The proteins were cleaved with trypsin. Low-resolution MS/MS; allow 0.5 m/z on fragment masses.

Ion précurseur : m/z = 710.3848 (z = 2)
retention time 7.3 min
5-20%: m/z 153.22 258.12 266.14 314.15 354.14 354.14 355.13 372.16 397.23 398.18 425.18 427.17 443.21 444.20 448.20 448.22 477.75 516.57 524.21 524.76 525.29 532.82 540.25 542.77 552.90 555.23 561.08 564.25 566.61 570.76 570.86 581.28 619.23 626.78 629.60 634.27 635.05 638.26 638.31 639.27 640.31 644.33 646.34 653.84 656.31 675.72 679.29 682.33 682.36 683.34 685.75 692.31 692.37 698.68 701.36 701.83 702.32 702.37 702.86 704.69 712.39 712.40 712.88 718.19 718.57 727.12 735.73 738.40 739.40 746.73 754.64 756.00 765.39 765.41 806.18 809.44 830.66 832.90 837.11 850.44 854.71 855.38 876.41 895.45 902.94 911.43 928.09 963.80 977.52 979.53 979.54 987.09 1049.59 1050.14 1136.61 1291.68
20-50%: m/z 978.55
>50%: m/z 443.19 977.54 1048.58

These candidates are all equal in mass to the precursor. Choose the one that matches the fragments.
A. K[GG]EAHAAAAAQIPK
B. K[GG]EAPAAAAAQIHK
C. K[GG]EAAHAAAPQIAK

B = K[GG]EAPAAAAAQIHK.

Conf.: 99%
Ions assigned: 397.23 y3, 525.29 y4, 738.40 y7, 809.44 y8, 977.54 y10, 1048.58 y11, 524.76 y11^2, 372.16 b2, 443.19 b3, 540.25 b4, 682.36 b6, 895.45 b9, 1136.61 b11, 266.14 y2-H2O, 354.14 b2-H2O, 425.18 b3-H2O, 701.36 p-H2O^2, 978.55 y10 M+1, 1049.59 y11 M+1